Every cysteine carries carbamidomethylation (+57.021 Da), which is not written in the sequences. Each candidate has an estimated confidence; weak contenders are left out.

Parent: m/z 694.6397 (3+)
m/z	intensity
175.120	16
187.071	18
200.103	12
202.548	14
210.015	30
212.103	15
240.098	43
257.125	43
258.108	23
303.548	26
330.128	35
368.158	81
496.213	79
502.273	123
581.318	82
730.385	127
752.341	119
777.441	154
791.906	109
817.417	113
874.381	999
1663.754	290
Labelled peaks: 175.12 is y1, 187.07 is int. GE, 200.10 is int. AAG, 212.10 is a2, 240.10 is b2, 257.13 is int. QQ, 258.11 is int. GEA, 368.16 is b3, 496.21 is b4, 502.27 is y5, 752.34 is b6, 874.38 is y8
Proposed sequence: [-17.0265]-QQQQQQQGEAAPCDAAGQR
ID confidence: probable
Monoisotopic mass: 2080.8981 Da
Precursor mass error: -0.4 ppm
Share of listed intensity explained: 62%
Cleavages seen: 7 of 18
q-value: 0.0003
Protein: tRNA ligase phosphodiesterase domain-containing protein (CHLRE_07g352800v5, A0A2K3DLH3)
Protein's organism: Chlamydomonas reinhardtii
Order not fixed by the main ion series: Q1-Q2, Q7-A11, P12-D14, A15-Q18

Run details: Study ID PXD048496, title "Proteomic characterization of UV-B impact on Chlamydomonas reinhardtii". The biological material was derived from Chlamydomonas reinhardtii. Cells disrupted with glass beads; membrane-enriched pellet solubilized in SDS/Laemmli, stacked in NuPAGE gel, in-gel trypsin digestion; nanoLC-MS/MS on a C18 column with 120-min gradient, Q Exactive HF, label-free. Sample details: material: cells, membrane-enriched pellet; treatment: UV-B; time: 16 h; medium: High Salt Medium. Proteolysis was carried out with trypsin. The mass spectrometer used for acquisition was Q Exactive HF.